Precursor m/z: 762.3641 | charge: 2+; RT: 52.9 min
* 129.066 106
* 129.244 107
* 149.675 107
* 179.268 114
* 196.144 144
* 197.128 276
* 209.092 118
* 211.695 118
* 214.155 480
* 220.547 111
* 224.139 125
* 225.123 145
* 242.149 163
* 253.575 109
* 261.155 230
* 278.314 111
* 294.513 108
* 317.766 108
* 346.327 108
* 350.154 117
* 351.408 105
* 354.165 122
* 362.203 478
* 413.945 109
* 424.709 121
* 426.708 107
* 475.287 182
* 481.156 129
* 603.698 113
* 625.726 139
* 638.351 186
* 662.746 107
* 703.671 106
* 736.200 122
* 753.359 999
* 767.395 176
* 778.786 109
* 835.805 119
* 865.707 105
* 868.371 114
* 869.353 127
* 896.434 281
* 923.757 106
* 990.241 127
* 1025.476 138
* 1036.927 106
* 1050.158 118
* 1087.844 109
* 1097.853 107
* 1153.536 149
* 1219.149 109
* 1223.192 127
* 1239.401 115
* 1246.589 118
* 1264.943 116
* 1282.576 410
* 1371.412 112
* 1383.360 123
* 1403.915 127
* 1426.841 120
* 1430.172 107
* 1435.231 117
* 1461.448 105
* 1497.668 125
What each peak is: y2 = 261.16 | y3 = 362.20 | y4 = 475.29 | y5 = 638.35 | y6 = 767.40 | y7 = 896.43 | y8 = 1025.48 | y9 = 1153.54 | y10 = 1282.58 | b2 = 242.15 | b2-H2O = 224.14 | b2-NH3 = 225.12 | b3-NH3 = 354.17 | b7-H2O = 868.37 | b7-NH3 = 869.35 | a2 = 214.16 | precursor-H2O++ = 753.36
Candidate peptides: {"QIEQEEEYITNK": "99%"}
Modified residues: none
Theoretical neutral mass: 1522.7151 Da
Error: -1.0 ppm
Share of listed intensity explained: 45%
Bond coverage: 9 of 11
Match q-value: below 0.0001
Protein match: Uncharacterized protein (CHLRE_06g282900v5, A8J246)
Position in protein: 50-61
Taxon: Chlamydomonas reinhardtii
Observed mass: 1522.714 Da
Order taken from the database: Q1-I2, N11-K12

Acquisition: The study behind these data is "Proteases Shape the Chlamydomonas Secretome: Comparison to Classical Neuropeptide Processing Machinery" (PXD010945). organism=Chlamydomonas reinhardtii. Conditions of this sample: material: soluble secretome of mating gametes; extract: SDS-PAGE gel slice, tryptic digest. The proteins were cleaved with trypsin. Measured on Orbitrap Fusion.